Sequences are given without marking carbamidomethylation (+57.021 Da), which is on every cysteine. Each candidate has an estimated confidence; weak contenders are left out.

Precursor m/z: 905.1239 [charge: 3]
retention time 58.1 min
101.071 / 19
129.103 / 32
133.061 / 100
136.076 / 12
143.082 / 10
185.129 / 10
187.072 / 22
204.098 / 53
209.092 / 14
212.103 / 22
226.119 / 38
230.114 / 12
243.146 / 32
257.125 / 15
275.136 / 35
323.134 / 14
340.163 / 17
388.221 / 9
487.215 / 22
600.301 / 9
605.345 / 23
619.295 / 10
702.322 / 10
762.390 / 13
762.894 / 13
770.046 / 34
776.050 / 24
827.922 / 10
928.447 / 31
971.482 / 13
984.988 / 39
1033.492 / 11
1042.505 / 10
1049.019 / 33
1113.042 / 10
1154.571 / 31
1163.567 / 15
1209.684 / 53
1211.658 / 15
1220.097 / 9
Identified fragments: y1 = 133.061, y2 = 204.098, y3 = 275.136, y4 = 388.221, b2 = 243.146, b13++ = 762.390, b15++ = 928.447, b16++ = 984.988, b17++ = 1049.019, b18++ = 1113.042, b19++ = 1163.567, y2-NH3 = 187.072, y3-H2O = 257.125, y6-NH3 = 600.301, b2-NH3 = 226.119, b19-H2O++ = 1154.571, internal-AA = 143.082, internal-IA = 185.129, internal-QT-H2O = 212.103, internal-QT = 230.114, imm Q = 101.071, imm Y = 136.076, b13++ isotope = 762.894
Call: NKPGVYTKVCNYVNW(diox)IQQTIAAN, 0.40
Neutral mass: 2712.350 Da

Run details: The specimen is from Cohnella sp. Sample details: strain: 56 VKM B-36720; genome: JAZDQE000000000; material: culture supernatant (secretome); extract: in-gel tryptic digest. The enzyme used for digestion was trypsin. Precursors were fragmented using HCD; instrument: Q Exactive HF.